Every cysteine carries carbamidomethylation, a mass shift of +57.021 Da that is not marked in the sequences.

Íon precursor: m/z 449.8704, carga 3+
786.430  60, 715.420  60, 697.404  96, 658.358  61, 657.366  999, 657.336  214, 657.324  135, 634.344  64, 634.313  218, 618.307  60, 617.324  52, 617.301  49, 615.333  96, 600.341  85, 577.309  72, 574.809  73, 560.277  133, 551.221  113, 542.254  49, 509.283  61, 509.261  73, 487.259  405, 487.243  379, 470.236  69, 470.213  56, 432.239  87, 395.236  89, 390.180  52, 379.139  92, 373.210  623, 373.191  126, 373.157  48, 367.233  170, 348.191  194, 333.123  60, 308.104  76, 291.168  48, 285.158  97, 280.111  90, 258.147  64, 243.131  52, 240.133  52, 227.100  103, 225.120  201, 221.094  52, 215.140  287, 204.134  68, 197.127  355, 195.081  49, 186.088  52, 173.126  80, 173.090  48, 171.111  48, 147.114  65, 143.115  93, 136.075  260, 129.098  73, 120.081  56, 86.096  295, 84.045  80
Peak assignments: imm(Y) 136.075, y7+ 634.313, y5++ 225.120, y4+ 348.191, y6-NH3+ 560.277, b5+ 551.221, imm(Q-NH3) 84.045, y2+ 204.134, y1+ 147.114, b3+ 333.123, imm(F) 120.081, y7-NH3+ 617.301, y3+ 291.168, b2+ 173.090
Peptide call: ATCFAYGQTGSGK - confident
Precursor mass error: -2.3 ppm | Matched intensity: 20% | Cleavages seen: 9 of 12 | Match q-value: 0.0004 | Order taken from the database: A1-T2, F4-A5, G7-Q8

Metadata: Sample: Homo sapiens. The proteins had been digested by trypsin. Data acquired on TripleTOF 5600.